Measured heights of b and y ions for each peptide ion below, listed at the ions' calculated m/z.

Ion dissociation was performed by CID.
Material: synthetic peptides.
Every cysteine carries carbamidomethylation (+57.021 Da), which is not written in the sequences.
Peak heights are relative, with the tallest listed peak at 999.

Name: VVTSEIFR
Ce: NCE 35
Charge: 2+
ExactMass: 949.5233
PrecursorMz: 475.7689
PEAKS
175.119 | 15 (y1);
199.144 | 248 (b2);
300.192 | 46 (b3);
322.187 | 49 (y2);
376.701 | 62 (y6++);
387.224 | 10 (b4);
426.235 | 8 (y7++);
435.271 | 67 (y3);
516.266 | 38 (b5);
564.314 | 37 (y4);
629.350 | 36 (b6);
651.346 | 83 (y5);
752.394 | 999 (y6);
776.419 | 22 (b7);
851.462 | 15 (y7)

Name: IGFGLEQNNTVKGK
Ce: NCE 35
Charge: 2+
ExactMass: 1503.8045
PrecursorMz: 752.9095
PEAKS
318.181 | 28 (b3);
332.229 | 268 (y3);
375.203 | 138 (b4);
431.298 | 106 (y4);
444.749 | 38 (y8++);
488.287 | 82 (b5);
509.270 | 53 (y9++);
532.345 | 123 (y5);
565.812 | 106 (y10++);
594.323 | 555 (y11++);
617.329 | 81 (b6);
646.388 | 165 (y6);
651.346 | 29 (b12++);
667.857 | 999 (y12++);
679.857 | 82 (b13++);
696.367 | 553 (y13++);
745.388 | 66 (b7);
760.431 | 210 (y7);
859.431 | 59 (b8);
888.490 | 508 (y8);
973.474 | 63 (b9);
1017.532 | 859 (y9);
1074.521 | 66 (b10);
1130.616 | 152 (y10);
1173.590 | 233 (b11);
1187.638 | 206 (y11);
1301.685 | 223 (b12);
1334.706 | 20 (y12);
1358.706 | 47 (b13);
1391.728 | 20 (y13)

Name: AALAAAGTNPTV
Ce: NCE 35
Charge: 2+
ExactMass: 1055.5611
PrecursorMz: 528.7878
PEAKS
219.134 | 18 (y2);
256.166 | 84 (b3);
316.187 | 228 (y3);
327.203 | 148 (b4);
398.240 | 624 (b5);
430.230 | 221 (y4);
469.277 | 819 (b6);
588.299 | 682 (y6);
627.346 | 217 (b8);
659.336 | 999 (y7);
730.373 | 201 (y8);
741.389 | 202 (b9);
801.410 | 83 (y9);
838.442 | 19 (b10);
914.494 | 7 (y10);
939.489 | 140 (b11);
985.531 | 1 (y11)

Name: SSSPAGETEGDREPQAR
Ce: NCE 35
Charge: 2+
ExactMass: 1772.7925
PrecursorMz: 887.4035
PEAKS
262.103 | 2 (b3);
359.156 | 9 (b4);
374.215 | 9 (y3);
430.193 | 12 (b5);
464.733 | 167 (y8++);
471.267 | 985 (y4);
487.215 | 3 (b6);
529.255 | 25 (y9++);
579.779 | 527 (y10++);
600.310 | 506 (y5);
616.257 | 35 (b7);
644.300 | 32 (y11++);
672.811 | 65 (y12++);
708.329 | 39 (y13++);
717.305 | 15 (b8);
756.411 | 999 (y6);
764.829 | 4 (b15++);
800.348 | 224 (b16++);
800.372 | 224 (y15++);
846.348 | 63 (b9);
871.438 | 17 (y7);
903.369 | 6 (b10);
928.460 | 195 (y8);
1018.396 | 208 (b11);
1057.502 | 8 (y9);
1158.550 | 35 (y10);
1174.497 | 146 (b12);
1287.592 | 8 (y11);
1303.540 | 716 (b13);
1344.614 | 6 (y12);
1400.592 | 9 (b14);
1415.651 | 4 (y13);
1512.704 | 4 (y14);
1528.651 | 33 (b15);
1599.688 | 145 (b16);
1599.736 | 145 (y15)

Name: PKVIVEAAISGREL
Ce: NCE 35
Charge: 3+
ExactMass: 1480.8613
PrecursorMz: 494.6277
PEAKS
163.115 | 53 (b3++);
209.126 | 4 (y3++);
226.155 | 23 (b2);
261.145 | 12 (y2);
269.192 | 6 (b5++);
281.153 | 71 (y5++);
325.223 | 10 (b3);
333.713 | 14 (b6++);
337.695 | 215 (y6++);
369.231 | 49 (b7++);
373.214 | 32 (y7++);
404.750 | 290 (b8++);
408.732 | 46 (y8++);
417.246 | 41 (y3);
438.307 | 99 (b4);
461.292 | 729 (b9++);
473.254 | 90 (y9++);
474.267 | 773 (y4);
504.808 | 265 (b10++);
522.788 | 18 (y10++);
533.319 | 21 (b11++);
537.376 | 73 (b5);
561.299 | 999 (y5);
579.330 | 27 (y11++);
611.369 | 71 (b12++);
666.419 | 70 (b6);
674.383 | 290 (y6);
675.891 | 258 (b13++);
692.912 | 240 (y13++);
737.456 | 70 (b7);
745.420 | 68 (y7);
808.493 | 284 (b8);
816.457 | 12 (y8);
921.577 | 35 (b9);
945.500 | 1 (y9);
1008.609 | 1 (b10);
1044.568 | 2 (y10);
1065.630 | 1 (b11)

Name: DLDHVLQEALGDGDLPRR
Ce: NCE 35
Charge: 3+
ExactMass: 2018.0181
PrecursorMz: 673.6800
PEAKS
214.640 | 26 (y3++);
229.118 | 12 (b2);
241.106 | 1 (b4++);
271.182 | 575 (y4++);
328.696 | 5 (y5++);
331.220 | 3 (y2);
344.145 | 10 (b3);
347.182 | 3 (b6++);
357.206 | 357 (y6++);
411.211 | 39 (b7++);
414.720 | 12 (y7++);
428.273 | 46 (y3);
443.230 | 35 (y8++);
475.733 | 15 (b8++);
481.204 | 156 (b4);
499.773 | 21 (y9++);
511.251 | 21 (b9++);
535.291 | 152 (y10++);
541.357 | 124 (y4);
567.793 | 15 (b10++);
580.273 | 212 (b5);
596.304 | 15 (b11++);
599.812 | 81 (y11++);
653.817 | 25 (b12++);
656.384 | 67 (y5);
663.842 | 176 (y12++);
682.328 | 2 (b13++);
693.357 | 52 (b6);
713.405 | 84 (y6);
720.384 | 999 (y13++);
739.842 | 4 (b14++);
769.918 | 587 (y14++);
796.384 | 9 (b15++);
821.415 | 37 (b7);
828.432 | 11 (y7);
885.454 | 18 (y8);
895.961 | 340 (y16++);
922.961 | 32 (b17++);
950.458 | 44 (b8);
952.503 | 11 (y17++);
998.538 | 17 (y9);
1021.495 | 38 (b9);
1069.575 | 3 (y10);
1134.579 | 25 (b10);
1191.600 | 10 (b11);
1198.617 | 1 (y11);
1306.627 | 90 (b12);
1363.649 | 7 (b13);
1478.676 | 142 (b14);
1591.760 | 7 (b15)

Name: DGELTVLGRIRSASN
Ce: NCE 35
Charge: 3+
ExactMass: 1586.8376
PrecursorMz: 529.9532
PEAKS
173.056 | 56 (b2);
220.093 | 39 (y2);
291.130 | 3 (y3);
302.098 | 254 (b3);
324.177 | 1 (y6++);
378.162 | 15 (y4);
402.228 | 34 (y7++);
415.182 | 177 (b4);
430.738 | 193 (y8++);
471.256 | 73 (b9++);
487.281 | 185 (y9++);
516.230 | 59 (b5);
527.798 | 1 (b10++);
534.263 | 6 (y5);
536.815 | 192 (y10++);
587.339 | 982 (y11++);
605.849 | 28 (b11++);
615.298 | 24 (b6);
643.881 | 999 (y12++);
647.347 | 53 (y6);
649.365 | 20 (b12++);
684.883 | 274 (b13++);
708.402 | 190 (y13++);
728.383 | 355 (b7);
728.399 | 355 (b14++);
736.913 | 38 (y14++);
785.404 | 4 (b8);
803.448 | 1 (y7);
860.470 | 1 (y8);
941.505 | 4 (b9)

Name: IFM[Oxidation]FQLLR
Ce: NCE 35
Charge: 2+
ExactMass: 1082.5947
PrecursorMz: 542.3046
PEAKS
175.119 | 108 (y1);
261.160 | 194 (b2);
288.203 | 188 (y2);
401.287 | 224 (y3);
408.195 | 214 (b3);
412.228 | 245 (y6++);
485.763 | 508 (y7++);
529.346 | 154 (y4);
555.264 | 33 (b4);
676.414 | 666 (y5);
683.322 | 113 (b5);
796.406 | 169 (b6);
823.449 | 999 (y6);
909.490 | 217 (b7);
970.518 | 93 (y7)

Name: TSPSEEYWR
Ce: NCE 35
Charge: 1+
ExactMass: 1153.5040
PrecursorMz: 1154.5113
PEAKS
361.198 | 43 (y2);
502.214 | 20 (b5);
524.262 | 612 (y3);
631.257 | 46 (b6);
653.304 | 999 (y4);
782.347 | 113 (y5);
794.320 | 76 (b7);
869.379 | 81 (y6);
966.432 | 611 (y7);
980.400 | 123 (b8);
1053.464 | 158 (y8)